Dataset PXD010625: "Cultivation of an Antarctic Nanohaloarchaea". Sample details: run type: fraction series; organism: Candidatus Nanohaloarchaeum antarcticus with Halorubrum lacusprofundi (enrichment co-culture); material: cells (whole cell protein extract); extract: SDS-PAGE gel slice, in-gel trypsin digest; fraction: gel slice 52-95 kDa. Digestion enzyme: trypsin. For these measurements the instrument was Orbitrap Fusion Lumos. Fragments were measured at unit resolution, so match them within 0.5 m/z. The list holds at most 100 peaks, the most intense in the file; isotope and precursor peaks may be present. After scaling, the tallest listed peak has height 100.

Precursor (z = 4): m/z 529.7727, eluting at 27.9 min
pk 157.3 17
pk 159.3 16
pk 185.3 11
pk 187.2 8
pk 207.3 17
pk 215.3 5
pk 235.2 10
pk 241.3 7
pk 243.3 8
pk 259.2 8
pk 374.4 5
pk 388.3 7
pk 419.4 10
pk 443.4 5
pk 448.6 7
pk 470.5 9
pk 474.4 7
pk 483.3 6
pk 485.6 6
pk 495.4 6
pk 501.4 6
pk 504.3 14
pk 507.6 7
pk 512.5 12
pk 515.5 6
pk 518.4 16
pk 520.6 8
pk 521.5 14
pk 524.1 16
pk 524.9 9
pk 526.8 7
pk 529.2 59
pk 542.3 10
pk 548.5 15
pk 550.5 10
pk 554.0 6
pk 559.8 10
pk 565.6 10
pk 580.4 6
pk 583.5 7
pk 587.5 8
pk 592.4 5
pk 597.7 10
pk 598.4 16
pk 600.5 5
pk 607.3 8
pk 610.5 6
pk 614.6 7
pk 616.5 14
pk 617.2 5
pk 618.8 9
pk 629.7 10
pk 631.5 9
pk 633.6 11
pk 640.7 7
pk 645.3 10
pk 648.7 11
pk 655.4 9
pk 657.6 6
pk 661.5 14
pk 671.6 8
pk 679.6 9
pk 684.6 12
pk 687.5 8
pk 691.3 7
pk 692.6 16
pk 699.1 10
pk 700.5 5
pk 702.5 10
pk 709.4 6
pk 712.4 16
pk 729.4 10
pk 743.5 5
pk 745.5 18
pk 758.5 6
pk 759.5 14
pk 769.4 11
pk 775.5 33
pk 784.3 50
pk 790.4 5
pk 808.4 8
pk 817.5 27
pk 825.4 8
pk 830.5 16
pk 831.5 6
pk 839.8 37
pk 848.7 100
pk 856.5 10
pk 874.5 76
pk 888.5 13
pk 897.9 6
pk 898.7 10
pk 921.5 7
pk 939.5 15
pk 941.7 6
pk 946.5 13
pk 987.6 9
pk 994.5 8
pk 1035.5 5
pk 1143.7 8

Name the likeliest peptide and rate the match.
YASVEGDNHGVVLNLESGKK
Conf.: 0.99

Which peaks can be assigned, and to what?
207.3 -> a2, 235.2 -> b2, 388.3 -> y7++, 419.4 -> y4, 504.3 -> y14+++, 548.5 -> y5, 565.6 -> b11++, 607.3 -> b6, 661.5 -> y6, 671.6 -> b13++, 758.5 -> y7-NH3, 775.5 -> y7, 784.3 -> y15++, 808.4 -> a8, 848.7 -> y16++, 888.5 -> y8, 921.5 -> b18++, 941.7 -> y18++, 987.6 -> y9, 1143.7 -> y11

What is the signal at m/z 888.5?
Identity of m/z 888.5: y8 - the last 8 residues (LNLESGKK), charge 1+.

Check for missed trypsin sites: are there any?
It contains 1, located after K19.

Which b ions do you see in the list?
b2, b6, b11, b13 and b18.